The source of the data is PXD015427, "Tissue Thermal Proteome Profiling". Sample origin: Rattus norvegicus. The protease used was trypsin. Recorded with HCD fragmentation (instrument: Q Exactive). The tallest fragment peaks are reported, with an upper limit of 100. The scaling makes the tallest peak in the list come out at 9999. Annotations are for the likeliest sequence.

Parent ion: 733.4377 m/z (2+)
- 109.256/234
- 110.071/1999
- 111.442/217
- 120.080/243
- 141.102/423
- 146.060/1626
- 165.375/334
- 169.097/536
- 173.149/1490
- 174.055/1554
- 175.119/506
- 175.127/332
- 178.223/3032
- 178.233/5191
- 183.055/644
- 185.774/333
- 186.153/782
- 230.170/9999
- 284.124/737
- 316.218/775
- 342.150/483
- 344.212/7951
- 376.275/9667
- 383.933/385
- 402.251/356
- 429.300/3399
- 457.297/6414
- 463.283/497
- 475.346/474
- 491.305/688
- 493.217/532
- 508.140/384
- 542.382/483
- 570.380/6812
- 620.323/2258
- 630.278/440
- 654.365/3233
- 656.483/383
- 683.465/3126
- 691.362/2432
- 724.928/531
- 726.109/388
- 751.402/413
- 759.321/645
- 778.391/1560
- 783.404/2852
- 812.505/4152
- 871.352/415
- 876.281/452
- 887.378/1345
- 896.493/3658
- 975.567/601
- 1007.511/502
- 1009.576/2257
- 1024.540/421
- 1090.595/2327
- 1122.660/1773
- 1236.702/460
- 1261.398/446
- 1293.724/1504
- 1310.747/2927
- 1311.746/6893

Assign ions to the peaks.
ion	m/z
tag ion	230.170
a1	316.218
b1	344.212
y1	376.275
a2	429.300
b2	457.297
y2	491.305
a3	542.382
b3	570.380
y3	654.365
b4	683.465
precursor-NH3²⁺	724.928
y4	783.404
b5	812.505
y5	896.493
b6	975.567
y6	1009.576
b7	1090.595
y7	1122.660

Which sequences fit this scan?
(tmt)-NLLLEYDK(tmt)
Confidence in the match: almost certain

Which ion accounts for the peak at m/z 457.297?
The peak at m/z 457.297 comes from b2, that is, the first 2 residues (NL), charge 1+.